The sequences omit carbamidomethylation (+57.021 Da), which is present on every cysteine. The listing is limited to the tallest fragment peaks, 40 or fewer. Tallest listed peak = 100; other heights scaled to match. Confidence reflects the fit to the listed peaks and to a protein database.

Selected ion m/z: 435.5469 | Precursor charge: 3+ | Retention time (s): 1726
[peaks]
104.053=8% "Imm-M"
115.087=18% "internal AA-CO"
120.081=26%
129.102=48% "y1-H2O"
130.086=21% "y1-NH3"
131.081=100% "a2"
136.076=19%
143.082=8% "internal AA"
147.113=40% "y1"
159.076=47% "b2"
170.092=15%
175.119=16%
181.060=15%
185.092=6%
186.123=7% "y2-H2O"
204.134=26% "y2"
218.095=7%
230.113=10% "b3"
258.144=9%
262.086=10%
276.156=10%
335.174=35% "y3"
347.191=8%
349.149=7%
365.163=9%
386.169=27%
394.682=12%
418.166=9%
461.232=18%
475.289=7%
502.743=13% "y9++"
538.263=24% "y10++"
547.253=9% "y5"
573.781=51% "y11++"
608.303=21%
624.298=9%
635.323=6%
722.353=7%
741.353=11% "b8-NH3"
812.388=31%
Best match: SAAASDRVPDMGK
Probability correct: 99%
Modified residues: none | Elemental formula: C52H89N17O20S | Calculated monoisotopic mass: 1303.6190 Da | Precursor mass error: -0.1 ppm | From protein: plastoquinol--plastocyanin reductase (AXG93_3384s1660, A0A176WH77) | Species: Marchantia polymorpha | Neutral mass: 1303.619 Da

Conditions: Sample from Marchantia polymorpha. Sample details: run type: fraction series; material: thallus with rhizoids; pooled conditions: Tak-1, Tak-2, Mpfer-1, Mpmri-1; extract: strong cation exchange fractionation; fraction: SCX fraction 6. The protease here was trypsin. The peptide ions were fragmented by HCD; the mass spectrometer was Q Exactive Plus.